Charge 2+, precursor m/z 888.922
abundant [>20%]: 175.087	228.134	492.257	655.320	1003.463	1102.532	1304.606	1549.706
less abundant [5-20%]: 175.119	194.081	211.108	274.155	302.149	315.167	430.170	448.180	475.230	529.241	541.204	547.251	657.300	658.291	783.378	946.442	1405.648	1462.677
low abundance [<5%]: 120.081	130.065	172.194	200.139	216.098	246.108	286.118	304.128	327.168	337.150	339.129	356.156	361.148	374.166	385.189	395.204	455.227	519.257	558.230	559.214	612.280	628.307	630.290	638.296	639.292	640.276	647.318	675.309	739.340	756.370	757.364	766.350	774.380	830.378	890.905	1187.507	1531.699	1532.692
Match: VQSGTW(ox)VGYQYPGYR
Confidence: 90%
Mods: oxidation on W6
Chemical formula: C82H113N21O24
Share of listed intensity explained: 79%
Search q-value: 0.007
Protein: Beta-crystallin B2 (CRYBB2, P02522)
Position in protein: 146-160
Measured neutral mass: 1775.829 Da
Residues the ladder does not order: V1-Q2, G13-Y14
Peak annotations:
1003.463: y8
492.257: y4
1549.706: y13
1102.532: y9
228.134: b2
655.320: y5
1304.606: y10
211.108: b2-NH3
783.378: y6
946.442: y7
1462.677: y12
175.119: y1
475.230: y4-NH3
657.300: b6-H2O
1405.648: y11
315.167: b3
274.155: internal W(ox)V-CO
448.180: internal SGTW(ox)
302.149: internal W(ox)V
395.204: y3
675.309: b6
756.370: b7-H2O
1532.692: y13-NH3
766.350: y6-NH3
304.128: internal TW(ox)
1531.699: y13-H2O
216.098: internal QS
286.118: internal TW(ox)-H2O
830.378: y14-H2O++
455.227: b5-H2O
647.318: a6
638.296: y5-NH3
246.108: internal SGT
361.148: internal GTW(ox)
774.380: b7
374.166: internal QSGT
200.139: a2

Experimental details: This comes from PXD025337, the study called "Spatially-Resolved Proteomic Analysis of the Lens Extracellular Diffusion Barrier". Organism(s): Bos taurus. Sample details: material: lens cortex (laser capture microdissected). Proteins were digested with trypsin. Fragmentation: HCD; instrument: Q Exactive Plus.